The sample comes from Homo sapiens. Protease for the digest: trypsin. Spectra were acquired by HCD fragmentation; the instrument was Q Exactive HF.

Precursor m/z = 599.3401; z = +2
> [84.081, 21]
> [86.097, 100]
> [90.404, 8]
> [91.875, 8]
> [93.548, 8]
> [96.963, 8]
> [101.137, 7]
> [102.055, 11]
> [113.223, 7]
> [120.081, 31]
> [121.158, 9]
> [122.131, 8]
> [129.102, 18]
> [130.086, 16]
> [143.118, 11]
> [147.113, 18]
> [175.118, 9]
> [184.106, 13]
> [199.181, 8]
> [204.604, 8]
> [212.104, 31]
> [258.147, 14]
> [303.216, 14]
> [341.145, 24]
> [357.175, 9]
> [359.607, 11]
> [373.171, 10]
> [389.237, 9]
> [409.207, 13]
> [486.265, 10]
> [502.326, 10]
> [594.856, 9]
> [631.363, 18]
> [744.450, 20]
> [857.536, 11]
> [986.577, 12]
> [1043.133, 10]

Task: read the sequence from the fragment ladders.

The precursor, m/z 599.3401 with charge state 2+, has neutral mass 1196.666 Da.

Starting from water plus a proton (19.018), the y series reads from the C-terminus:
y1 147.113: +128.095 = K
y3 389.237: +242.124 = a gap, perhaps E + L/I, or K + N
y4 502.326: +113.089 = L/I
y5 631.363: +129.037 = E
y6 744.450: +113.087 = L/I
y7 857.536: +113.086 = L/I
y8 986.577: +129.041 = E
What remains between the final y ion and the whole peptide (MH+)? 211.10 = a gap, perhaps N + P

Here is the b series, read from the N-terminus and starting from a proton (1.007):
b2 212.104: +211.097 = a gap, perhaps N + P
b3 341.145: +129.041 = E

Result: [211.097 Da]ELLEL[242.124 Da]K, incomplete where a mass is shown. L stands for leucine or isoleucine, which have the same mass.

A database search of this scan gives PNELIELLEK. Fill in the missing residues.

PN accounts for the 211.097 gap (calc. 211.096).
LE accounts for the 242.124 gap (calc. 242.127).
Its calculated mass is 1196.665 Da, and the precursor gives 1196.666.

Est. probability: 0.99
Fragment assignments: y1 = 147.113, y3 = 389.237, y4 = 502.326, y5 = 631.363, y6 = 744.450, y7 = 857.536, y8 = 986.577, b2 = 212.104, b3 = 341.145, y1-18 = 129.102, y1-17 = 130.086, y2-18 = 258.147, a2 = 184.106, internal-NEL = 357.175, imm. K-17 = 84.081, imm. L/I = 86.097, imm. E = 102.055